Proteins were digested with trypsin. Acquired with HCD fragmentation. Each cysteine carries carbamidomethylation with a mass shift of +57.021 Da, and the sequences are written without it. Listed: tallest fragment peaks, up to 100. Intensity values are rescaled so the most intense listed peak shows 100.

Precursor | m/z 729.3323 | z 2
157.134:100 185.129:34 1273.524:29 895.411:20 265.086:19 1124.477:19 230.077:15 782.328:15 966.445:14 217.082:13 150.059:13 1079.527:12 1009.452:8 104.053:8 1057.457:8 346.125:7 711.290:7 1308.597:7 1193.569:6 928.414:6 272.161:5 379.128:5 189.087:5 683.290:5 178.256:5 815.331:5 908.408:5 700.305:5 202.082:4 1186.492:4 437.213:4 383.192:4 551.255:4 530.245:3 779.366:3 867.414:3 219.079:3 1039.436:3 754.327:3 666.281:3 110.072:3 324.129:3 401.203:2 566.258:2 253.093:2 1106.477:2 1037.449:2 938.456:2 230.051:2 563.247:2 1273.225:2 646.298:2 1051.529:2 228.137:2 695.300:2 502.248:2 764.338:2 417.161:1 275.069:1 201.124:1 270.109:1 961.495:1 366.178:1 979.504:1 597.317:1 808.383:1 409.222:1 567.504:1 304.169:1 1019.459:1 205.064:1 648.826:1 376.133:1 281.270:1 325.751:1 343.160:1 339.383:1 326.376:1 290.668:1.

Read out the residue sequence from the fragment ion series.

Precursor record: m/z 729.3323 | charge 2+ | neutral mass 1456.650 Da.

We read the y series from the C-terminus, starting from water plus a proton (19.018):
y1 150.059: +131.041 = M
y2 265.086: +115.027 = D
y3 379.128: +114.042 = N
y5 563.247: +184.119 = a gap consistent with A + L/I
y6 700.305: +137.058 = H
y7 815.331: +115.026 = D
y8 928.414: +113.083 = L/I
y9 1057.457: +129.043 = E
y10 1186.492: +129.035 = E
y11 1273.524: +87.032 = S
Taking the last y ion from MH+ leaves 184.13 = a gap consistent with A + L/I

b fragments, read from the N-terminus, starting with one proton (1.007):
b2 185.129: +184.122 = a gap consistent with A + L/I
b3 272.161: +87.032 = S
b4 401.203: +129.042 = E
b5 530.245: +129.042 = E
b? 895.411: +365.166 = a gap that this step does not resolve
b? 966.445: +71.034 = A
b? 1079.527: +113.082 = L/I
b? 1193.569: +114.042 = N
b? 1308.597: +115.028 = D
Last b ion to whole peptide (MH+, less water): 131.05 = M

Reading, N- to C-terminus: [184.122 Da]SEELDHALNDM (unresolved stretches are given as masses). Leu and Ile weigh the same, so both are written L.

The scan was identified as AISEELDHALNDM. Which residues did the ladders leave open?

The gap of 184.122 is AI, calculated 184.121.
Whole peptide: calculated 1456.650 Da, measured 1456.650.

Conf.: high
Explained peaks: 104.053 (M immonium), 110.072 (H immonium), 150.059 (y1), 157.134 (a2), 185.129 (b2), 189.087 (int SE-CO), 201.124 (int IS), 202.082 (int ND-CO), 217.082 (int SE), 230.077 (int ND), 253.093 (int DH), 265.086 (y2), 272.161 (b3), 324.129 (int DHA), 343.160 (int LND), 346.125 (int SEE), 366.178 (int LDH), 379.128 (y3), 383.192 (b4-H2O), 401.203 (b4), 437.213 (int LDHA), 502.248 (a5), 530.245 (b5), 563.247 (y5), 646.298 (b12-NH3++), 683.290 (y6-NH3), 700.305 (y6), 815.331 (y7), 867.414 (a8), 895.411 (b8), 928.414 (y8), 938.456 (a9), 966.445 (b9), 1039.436 (y9-H2O), 1057.457 (y9), 1079.527 (b10), 1186.492 (y10), 1193.569 (b11), 1273.524 (y11), 1308.597 (b12)